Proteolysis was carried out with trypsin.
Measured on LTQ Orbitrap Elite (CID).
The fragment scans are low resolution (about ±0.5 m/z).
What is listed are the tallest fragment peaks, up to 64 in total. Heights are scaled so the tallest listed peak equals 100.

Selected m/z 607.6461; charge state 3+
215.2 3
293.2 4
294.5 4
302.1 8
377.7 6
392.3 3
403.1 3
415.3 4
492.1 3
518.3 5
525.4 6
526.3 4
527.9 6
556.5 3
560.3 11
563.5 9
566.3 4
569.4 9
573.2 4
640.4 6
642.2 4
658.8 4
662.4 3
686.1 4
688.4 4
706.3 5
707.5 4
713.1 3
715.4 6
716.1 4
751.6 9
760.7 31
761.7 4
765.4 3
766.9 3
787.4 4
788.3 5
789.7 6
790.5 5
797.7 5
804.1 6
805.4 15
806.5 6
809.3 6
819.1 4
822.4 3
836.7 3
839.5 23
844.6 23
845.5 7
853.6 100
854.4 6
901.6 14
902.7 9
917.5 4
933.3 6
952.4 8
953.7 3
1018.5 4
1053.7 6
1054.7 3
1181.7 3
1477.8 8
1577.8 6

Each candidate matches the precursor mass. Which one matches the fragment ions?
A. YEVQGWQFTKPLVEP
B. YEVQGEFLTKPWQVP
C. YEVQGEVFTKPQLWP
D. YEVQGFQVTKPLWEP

Candidate C.

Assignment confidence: 99%
Fragment ions:
ion	m/z
b2	293.2
y2	302.1
b3	392.3
y3	415.3
b9-H2O++	518.3
y4-H2O	525.4
b5-NH3	560.3
b6	706.3
y12++	715.4
b13-H2O++ or y6-NH3	751.6
b13++	760.7
b7-H2O	787.4
b7	805.4
b7 M+1	806.5
b14-H2O++	844.6
b14++	853.6
b8	952.4
b10	1181.7